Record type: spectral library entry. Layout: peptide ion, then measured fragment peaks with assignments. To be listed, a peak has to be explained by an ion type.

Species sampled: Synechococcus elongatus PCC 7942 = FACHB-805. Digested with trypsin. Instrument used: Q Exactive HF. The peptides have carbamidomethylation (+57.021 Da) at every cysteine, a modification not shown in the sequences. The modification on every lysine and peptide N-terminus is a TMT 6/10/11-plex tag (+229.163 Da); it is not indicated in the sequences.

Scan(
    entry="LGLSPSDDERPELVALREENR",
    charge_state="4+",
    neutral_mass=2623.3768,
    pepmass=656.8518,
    moz=[112.087,143.118,157.097,158.093,171.113,175.119,185.092,227.103,230.170,272.135,286.151,289.162,315.260,343.254,400.276,415.146,418.204,485.365,494.611,513.360,537.626,547.247,550.315,572.397,575.968,582.382,600.392,663.363,686.321,761.384,763.389,797.420,799.409,805.933,819.931,870.443,899.504,955.965,1004.491,1014.531],
    int=[22,25,8,12,12,62,8,14,94,15,9,48,14,23,35,8,9,15,21,44,100,19,18,11,20,10,57,50,15,16,20,13,14,12,12,15,20,8,9,41],
    ion=["imm R-NH3","int GL-CO","int SP-CO","y1-NH3","int GL","y1","int SP","int PE","intact tag","y2-NH3","int ER","y2","a1","b1","b2","int PSDD","y3","a3","y12^3","b3","y13^3","y4","y9^2","a4","y14^3","b4-H2O","b4","y11^2","y5-NH3","y20^3","b12^2","y13-NH3^2","y6-NH3","y13^2","b13^2","y7-NH3","b7","y16-NH3^2","y17-NH3^2","b8"]
)
Assignment confidence: secure